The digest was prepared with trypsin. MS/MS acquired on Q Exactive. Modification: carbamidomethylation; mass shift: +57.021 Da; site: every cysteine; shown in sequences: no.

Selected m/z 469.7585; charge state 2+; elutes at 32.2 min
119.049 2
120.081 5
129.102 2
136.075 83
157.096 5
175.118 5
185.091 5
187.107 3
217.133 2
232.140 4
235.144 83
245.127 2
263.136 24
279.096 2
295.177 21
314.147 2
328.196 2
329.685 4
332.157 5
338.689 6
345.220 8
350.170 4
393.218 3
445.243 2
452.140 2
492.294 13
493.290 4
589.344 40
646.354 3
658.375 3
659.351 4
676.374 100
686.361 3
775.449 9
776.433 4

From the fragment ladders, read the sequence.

The precursor appears at m/z 469.7585 with charge 2+; its neutral mass is 937.502 Da.

y-ion ladder, read starting at the C-terminus, from H2O plus a proton (19.018):
y1 175.118: +156.100 = R
y2 232.140: +57.022 = G
y3 345.220: +113.080 = L/I
y4 492.294: +147.074 = F
y5 589.344: +97.050 = P
y6 676.374: +87.030 = S
y7 775.449: +99.075 = V
Gap between the last y ion and the whole peptide (MH+): 163.06 = Y

Stepping through the b ions from the N-terminus, beginning from a proton (1.007):
b2 263.136: +262.129 = a mass that would fit V + Y
b3 350.170: +87.034 = S

The matching peptide is YVSPFLGR; 937.502 Da is its calculated mass. Telling L from I takes more than these masses.

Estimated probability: 0.99
Ions assigned:
imm. F 120.081
imm. Y 136.075
int SP-28 157.096
y1 175.118
int SP 185.091
int VS 187.107
y2 232.140
a2 235.144
b2-18 245.127
b2 263.136
y5^2 295.177
y3-17 328.196
y6-18^2 329.685
b3-18 332.157
y6^2 338.689
y3 345.220
b3 350.170
int SPFL 445.243
y4 492.294
y5 589.344
y6-18 658.375
y6-17 659.351
y6 676.374
y7 775.449